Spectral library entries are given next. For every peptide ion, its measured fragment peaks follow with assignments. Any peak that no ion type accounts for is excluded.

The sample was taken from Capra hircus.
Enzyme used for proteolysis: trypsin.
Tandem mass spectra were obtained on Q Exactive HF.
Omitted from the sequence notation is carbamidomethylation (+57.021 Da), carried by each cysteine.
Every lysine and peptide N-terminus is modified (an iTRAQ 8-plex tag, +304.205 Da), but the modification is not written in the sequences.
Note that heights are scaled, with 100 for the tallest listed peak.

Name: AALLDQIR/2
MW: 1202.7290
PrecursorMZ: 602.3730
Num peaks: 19
101.071 11 Q immonium
112.087 6 R-NH3 immonium
158.093 15 y1-NH3
175.119 66 y1
271.177 14 y2-NH3
288.205 8 y2
305.210 16 tag ion
376.245 40 b1
416.262 75 y3
447.283 32 b2
514.262 7 y4-NH3
531.281 10 y4
560.366 29 b3
644.370 12 y5
673.453 7 b4
757.453 10 y6
788.481 19 b5
828.497 35 y7
899.530 100 b6-NH3
ID confidence: 99%

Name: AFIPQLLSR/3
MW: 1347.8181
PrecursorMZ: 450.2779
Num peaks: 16
158.092 8 y1-NH3
175.120 17 y1
198.123 10 internal PQ-CO
226.119 30 internal PQ
245.126 6 y2-NH3
339.204 14 internal IPQ
348.250 6 a1
357.218 7 y6++
375.239 13 y3
376.246 100 b1
488.317 25 y4
495.320 34 a2
523.315 35 b2
599.358 14 y5-NH3
616.379 18 y5
713.434 28 y6
ID confidence: 99%